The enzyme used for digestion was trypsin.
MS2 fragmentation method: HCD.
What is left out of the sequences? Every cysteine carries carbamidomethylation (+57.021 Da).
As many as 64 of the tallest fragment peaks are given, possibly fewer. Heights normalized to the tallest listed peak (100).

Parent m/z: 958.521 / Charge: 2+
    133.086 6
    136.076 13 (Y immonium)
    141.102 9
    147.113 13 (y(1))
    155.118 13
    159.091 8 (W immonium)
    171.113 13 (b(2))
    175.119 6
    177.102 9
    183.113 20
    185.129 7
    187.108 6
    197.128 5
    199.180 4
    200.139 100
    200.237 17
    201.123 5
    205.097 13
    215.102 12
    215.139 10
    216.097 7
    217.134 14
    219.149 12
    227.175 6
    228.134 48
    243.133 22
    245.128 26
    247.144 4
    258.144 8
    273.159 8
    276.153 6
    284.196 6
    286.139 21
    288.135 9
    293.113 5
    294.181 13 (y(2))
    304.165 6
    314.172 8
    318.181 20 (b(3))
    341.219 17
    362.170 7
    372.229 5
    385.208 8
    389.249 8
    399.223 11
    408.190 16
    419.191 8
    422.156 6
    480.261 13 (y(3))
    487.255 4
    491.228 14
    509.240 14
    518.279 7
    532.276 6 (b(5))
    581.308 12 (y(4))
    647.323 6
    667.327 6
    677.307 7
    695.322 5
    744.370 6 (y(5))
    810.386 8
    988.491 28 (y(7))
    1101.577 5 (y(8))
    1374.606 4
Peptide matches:
1. LGFVDVALIPFYTWFK, 99%
Mods: none; Molecular formula: C99H138N18O21; Monoisotopic mass: 1915.0284 Da; Order not fixed by the main ion series: L1-G2, V4-D5, V6-L8, P10-F11
Looks chimeric with: NILEASFNTDYEEIEK [z=2] - 228.134: b(2), 276.153: y(2), 341.219: b(3), 518.279: y(4), 647.323: y(5), 810.386: y(6), 1374.606: y(11)